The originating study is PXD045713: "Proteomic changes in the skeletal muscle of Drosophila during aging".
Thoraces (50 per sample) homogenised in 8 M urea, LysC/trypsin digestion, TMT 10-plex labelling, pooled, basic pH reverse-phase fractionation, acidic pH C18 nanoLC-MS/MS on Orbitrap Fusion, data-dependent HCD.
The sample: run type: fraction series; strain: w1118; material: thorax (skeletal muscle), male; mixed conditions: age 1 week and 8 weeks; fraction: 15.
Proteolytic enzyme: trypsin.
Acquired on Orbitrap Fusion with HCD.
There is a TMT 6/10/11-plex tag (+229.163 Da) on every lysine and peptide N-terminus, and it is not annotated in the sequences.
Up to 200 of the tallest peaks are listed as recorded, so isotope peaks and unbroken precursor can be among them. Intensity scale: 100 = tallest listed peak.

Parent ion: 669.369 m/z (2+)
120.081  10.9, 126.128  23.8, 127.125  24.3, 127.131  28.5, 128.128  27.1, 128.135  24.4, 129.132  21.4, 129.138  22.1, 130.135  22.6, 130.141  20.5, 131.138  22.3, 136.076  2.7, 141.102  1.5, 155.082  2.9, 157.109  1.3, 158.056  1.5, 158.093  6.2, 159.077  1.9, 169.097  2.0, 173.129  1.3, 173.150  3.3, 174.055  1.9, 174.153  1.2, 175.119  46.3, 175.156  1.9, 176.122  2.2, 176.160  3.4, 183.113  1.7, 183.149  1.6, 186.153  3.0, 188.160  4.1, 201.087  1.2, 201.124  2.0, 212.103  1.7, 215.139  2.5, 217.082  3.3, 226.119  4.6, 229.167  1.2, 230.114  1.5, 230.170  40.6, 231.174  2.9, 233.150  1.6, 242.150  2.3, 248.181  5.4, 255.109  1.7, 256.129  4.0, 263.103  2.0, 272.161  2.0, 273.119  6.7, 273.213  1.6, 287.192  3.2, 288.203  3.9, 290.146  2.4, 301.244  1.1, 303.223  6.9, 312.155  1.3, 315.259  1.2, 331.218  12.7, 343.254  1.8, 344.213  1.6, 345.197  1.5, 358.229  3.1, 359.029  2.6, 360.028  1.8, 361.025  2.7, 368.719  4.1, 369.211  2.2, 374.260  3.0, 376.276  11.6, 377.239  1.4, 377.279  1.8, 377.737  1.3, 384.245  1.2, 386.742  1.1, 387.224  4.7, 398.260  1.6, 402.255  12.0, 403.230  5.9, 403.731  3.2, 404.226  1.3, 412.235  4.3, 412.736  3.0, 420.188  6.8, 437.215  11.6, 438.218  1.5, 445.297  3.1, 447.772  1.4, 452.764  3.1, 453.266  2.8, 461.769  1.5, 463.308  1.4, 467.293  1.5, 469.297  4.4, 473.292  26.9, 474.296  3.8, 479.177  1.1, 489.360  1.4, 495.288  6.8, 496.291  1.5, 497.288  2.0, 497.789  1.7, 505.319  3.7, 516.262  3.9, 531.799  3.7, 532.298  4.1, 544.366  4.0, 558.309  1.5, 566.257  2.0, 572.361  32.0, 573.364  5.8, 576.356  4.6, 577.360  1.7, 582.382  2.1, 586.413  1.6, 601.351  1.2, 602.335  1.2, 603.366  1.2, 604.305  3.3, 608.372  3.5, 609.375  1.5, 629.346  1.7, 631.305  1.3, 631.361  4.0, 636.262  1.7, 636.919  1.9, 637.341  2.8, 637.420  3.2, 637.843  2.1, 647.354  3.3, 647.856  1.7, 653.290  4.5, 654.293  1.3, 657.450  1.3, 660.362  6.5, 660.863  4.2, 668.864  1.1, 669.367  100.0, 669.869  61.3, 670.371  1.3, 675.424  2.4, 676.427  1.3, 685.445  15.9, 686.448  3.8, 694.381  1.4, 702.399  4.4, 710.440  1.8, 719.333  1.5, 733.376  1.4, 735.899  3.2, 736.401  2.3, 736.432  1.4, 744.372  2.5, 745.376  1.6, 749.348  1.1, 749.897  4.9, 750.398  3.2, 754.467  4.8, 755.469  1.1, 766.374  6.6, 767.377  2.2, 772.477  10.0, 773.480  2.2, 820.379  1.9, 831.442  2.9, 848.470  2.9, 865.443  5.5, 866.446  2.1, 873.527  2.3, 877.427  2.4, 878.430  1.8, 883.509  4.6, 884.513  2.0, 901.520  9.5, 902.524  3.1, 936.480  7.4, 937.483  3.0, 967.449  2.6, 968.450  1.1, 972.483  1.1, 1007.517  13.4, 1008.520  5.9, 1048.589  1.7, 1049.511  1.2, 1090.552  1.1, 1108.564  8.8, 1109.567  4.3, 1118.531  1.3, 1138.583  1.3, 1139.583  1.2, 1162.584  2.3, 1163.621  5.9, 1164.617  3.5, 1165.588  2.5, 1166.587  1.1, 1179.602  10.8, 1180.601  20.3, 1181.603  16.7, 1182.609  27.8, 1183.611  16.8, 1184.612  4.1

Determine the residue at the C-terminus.
Arginine, i.e. R.

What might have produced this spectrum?
TAAVLSEFDR
Probability: 0.99

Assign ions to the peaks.
y1 at 175.12, y2 at 290.15, y3 at 437.22, y4 at 566.26, y5 at 653.29, y6 at 766.37, y7 at 865.44, y8 at 936.48, y9 at 1007.52, b1 at 331.22, b2 at 402.26, b3 at 473.29, b4 at 572.36, b5 at 685.45, b6 at 772.48, b7 at 901.52, b8 at 1048.59, b9 at 1163.62, y1-H2O at 157.11, y1-NH3 at 158.09, y2-NH3 at 273.12, y3-NH3 at 420.19, y5-NH3 at 636.26, y6-NH3 at 749.35, b2-H2O at 384.25, b6-H2O at 754.47, b7-H2O at 883.51, a1 at 303.22, a2 at 374.26, a3 at 445.30, a4 at 544.37, a5 at 657.45, a7 at 873.53, precursor-H2O++ at 660.36, precursor++ at 669.37, internal LS-CO at 173.13, internal LS-H2O at 183.11, internal LS at 201.12, internal SE at 217.08, internal AAV at 242.15, internal FD at 263.10, internal SEFD at 479.18, immonium F at 120.08, cleaved tag at 230.17, reporter ion at 126.13, reporter ion at 127.13, reporter ion at 127.13, reporter ion at 128.13, reporter ion at 128.14, reporter ion at 129.13, reporter ion at 129.14, reporter ion at 130.14, reporter ion at 130.14, reporter ion at 131.14, y1 isotope at 176.12, cleaved tag isotope at 231.17, y3 isotope at 438.22, b3 isotope at 474.30, b4 isotope at 573.36, y5 isotope at 654.29, precursor-H2O++ isotope at 660.86, precursor++ isotope at 669.87, precursor++ 2nd isotope at 670.37, b5 isotope at 686.45, b6-H2O isotope at 755.47, y6 isotope at 767.38, b6 isotope at 773.48, y7 isotope at 866.45, b7-H2O isotope at 884.51, b7 isotope at 902.52, y8 isotope at 937.48, y9 isotope at 1008.52, b9 isotope at 1164.62

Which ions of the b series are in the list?
b1, b2, b3, b4, b5, b6, b7, b8 and b9.

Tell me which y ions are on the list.
y1, y2, y3, y4, y5, y6, y7, y8 and y9.